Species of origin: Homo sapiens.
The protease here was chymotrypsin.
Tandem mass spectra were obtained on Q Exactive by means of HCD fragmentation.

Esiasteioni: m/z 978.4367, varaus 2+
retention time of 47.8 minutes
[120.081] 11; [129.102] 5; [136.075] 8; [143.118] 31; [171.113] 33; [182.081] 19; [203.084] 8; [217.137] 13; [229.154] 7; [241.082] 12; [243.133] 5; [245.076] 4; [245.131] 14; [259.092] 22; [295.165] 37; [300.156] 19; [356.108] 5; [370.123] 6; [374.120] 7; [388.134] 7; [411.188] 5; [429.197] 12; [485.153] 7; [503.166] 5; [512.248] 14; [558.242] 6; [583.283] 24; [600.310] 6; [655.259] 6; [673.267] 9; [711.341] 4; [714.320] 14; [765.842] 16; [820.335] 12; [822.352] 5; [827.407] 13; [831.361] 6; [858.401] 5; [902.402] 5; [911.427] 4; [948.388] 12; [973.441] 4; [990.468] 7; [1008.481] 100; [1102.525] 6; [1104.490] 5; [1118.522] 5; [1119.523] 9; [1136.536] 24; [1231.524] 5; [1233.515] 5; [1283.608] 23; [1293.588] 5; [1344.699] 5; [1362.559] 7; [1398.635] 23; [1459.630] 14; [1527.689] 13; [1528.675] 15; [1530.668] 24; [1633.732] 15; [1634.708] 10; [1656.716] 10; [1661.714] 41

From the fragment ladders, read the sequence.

For the precursor at m/z 978.4367 in charge state 2+, the neutral mass is 1954.859 Da.

y series, C-terminal end first, starting from the mass of water plus a proton (19.018):
y1 182.081: +163.063 = Y
y2 295.165: +113.084 = L/I
y 911.427: +616.262 = a stretch of undetermined residues
y 1008.481: +97.054 = P
y 1136.536: +128.055 = Q
y 1283.608: +147.072 = F
y 1398.635: +115.027 = D
y 1527.689: +129.054 = E
y 1656.716: +129.027 = E
From the final y ion to the full peptide (MH+): 299.15 = possibly L/I + W (order not shown)

Start at 1.007 (a proton) and follow the b series from the N-terminus:
b2 171.113: +170.106 = possibly A + V, or G + L/I (order not shown)
b3 300.156: +129.043 = E
b4 429.197: +129.041 = E
b5 558.242: +129.045 = E
b6 673.267: +115.025 = D
b7 820.335: +147.068 = F
b8 948.388: +128.053 = Q
b 1459.630: +511.242 = a stretch of undetermined residues
b 1530.668: +71.038 = A
b 1661.714: +131.046 = M
How far from the last b ion to MH+ minus water? 276.14 = possibly L/I + Y (order not shown)

The complement of y 911.427 lies 414.18 from b 1459.630: a stretch of undetermined residues

Putting the steps together: [170.106 Da]EEEDFQP[414.18 Da]AMLY. This is not a full sequence. Leu and Ile weigh the same, so both are written L.

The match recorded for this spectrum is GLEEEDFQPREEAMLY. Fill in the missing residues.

170.106: GL, 170.106 by calculation
414.18: REE, 414.186 by calculation
The whole peptide comes to 1954.862 Da, against 1954.859 measured.

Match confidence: 0.99
Assignments: immonium F 120.081, immonium Y 136.075, a2 143.118, b2 171.113, y1 182.081, AM internal 203.084, ML-CO internal 217.137, EE-H2O internal 241.082, LE internal 243.133, ED internal 245.076, ML internal 245.131, EE internal 259.092, y2 295.165, b3 300.156, EED-H2O internal 356.108, EEE-H2O internal 370.123, EED internal 374.120, EEE internal 388.134, b4-H2O 411.188, b4 429.197, PREE internal 512.248, b5 558.242, PREEA internal 583.283, b6-H2O 655.259, b6 673.267, PREEAM internal 714.320, b13²⁺ 765.842, b7 820.335, b14-H2O²⁺ 822.352, b14²⁺ 831.361, y7 911.427, b8 948.388, y8-H2O 990.468, y8 1008.481, y9-H2O 1118.522, y9-NH3 1119.523, y9 1136.536, y10 1283.608, y11 1398.635, b12 1459.630, y12 1527.689, b13 1530.668, y13 1656.716, b14 1661.714